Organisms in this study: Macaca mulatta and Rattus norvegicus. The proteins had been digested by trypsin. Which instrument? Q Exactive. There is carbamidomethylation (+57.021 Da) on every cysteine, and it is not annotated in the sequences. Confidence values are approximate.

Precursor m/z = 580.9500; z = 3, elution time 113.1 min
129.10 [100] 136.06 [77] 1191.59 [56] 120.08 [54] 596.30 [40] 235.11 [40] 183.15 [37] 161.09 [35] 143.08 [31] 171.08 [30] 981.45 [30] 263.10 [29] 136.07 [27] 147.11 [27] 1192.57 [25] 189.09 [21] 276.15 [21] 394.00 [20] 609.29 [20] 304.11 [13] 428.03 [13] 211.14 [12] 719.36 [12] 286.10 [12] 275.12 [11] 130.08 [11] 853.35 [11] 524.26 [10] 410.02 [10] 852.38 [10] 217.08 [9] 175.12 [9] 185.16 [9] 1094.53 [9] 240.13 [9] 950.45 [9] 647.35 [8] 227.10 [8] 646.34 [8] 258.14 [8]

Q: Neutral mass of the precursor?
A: Take the m/z, subtract 1.00728, multiply what remains by 3, and you get 1739.828 Da.

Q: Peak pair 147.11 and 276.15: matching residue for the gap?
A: With a residue mass of 129.04, glutamate (E) matches the gap of 129.04.

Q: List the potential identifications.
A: STDFVPIKEDFGQ(+0.98)EK 95%

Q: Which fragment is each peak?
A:
mz,ion
129.10,y(1)-H2O
1191.59,y(10)
120.08,imm(F)
596.30,y(10)++
235.11,int(DF-CO)
183.15,int(PI-CO)
161.09,a(2)
171.08,b(2)-H2O
981.45,y(8)
263.10,int(DF)
147.11,y(1)
189.09,b(2)
276.15,y(2)
609.29,y(5)
304.11,b(3)
211.14,int(PI)
719.36,y(12)++
286.10,b(3)-H2O
130.08,y(1)-NH3
853.35,y(7)
217.08,int(TD)
1094.53,y(9)
258.14,y(2)-H2O